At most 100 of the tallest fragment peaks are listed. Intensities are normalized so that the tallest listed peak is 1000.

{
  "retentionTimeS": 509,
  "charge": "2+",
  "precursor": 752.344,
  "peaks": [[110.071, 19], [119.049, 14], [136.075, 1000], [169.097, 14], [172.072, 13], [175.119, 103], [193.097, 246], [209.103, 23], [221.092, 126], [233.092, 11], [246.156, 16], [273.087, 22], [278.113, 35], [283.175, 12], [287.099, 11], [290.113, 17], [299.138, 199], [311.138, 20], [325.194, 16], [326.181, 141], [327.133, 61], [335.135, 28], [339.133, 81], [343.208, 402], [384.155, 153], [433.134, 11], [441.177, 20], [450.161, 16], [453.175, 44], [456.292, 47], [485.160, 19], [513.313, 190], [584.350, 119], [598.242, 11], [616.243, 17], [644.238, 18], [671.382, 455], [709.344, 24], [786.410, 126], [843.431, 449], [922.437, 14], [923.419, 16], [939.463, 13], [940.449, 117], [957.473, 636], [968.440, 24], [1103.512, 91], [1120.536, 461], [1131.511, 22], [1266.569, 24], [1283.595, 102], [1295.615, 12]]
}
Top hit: GYYYNGDSAGLPAR
Chance of being right: 0.99
Monoisotopic mass: 1502.6790 Da | Cleavages seen: 12 of 13 | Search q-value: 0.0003 | Measured neutral mass: 1502.673 Da | Residues whose order the peaks leave open: G1-Y2
Ions assigned:
mz,ion
175.119,y1 +R
246.156,y2 +A
343.208,y3 +P
456.292,y4 +L
513.313,y5 +G
584.350,y6 +A
671.382,y7 +S
786.410,y8 +D
843.431,y9 +G
957.473,y10 +N
1120.536,y11 +Y
1283.595,y12 +Y
221.092,b2 +GY
384.155,b3 +Y
326.181,y3-NH3
939.463,y10-H2O
940.449,y10-NH3
1103.512,y11-NH3
1266.569,y12-NH3
644.238,b5-NH3
193.097,a2
169.097,internal PA
172.072,internal NG
278.113,internal YN
287.099,internal NGD
299.138,internal YY-CO
327.133,internal YY
335.135,internal YNG
441.177,internal YYN
450.161,internal YNGD
136.075,immonium Y

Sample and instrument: Cleavage enzyme: trypsin. Note that the instrument was Orbitrap Fusion Lumos.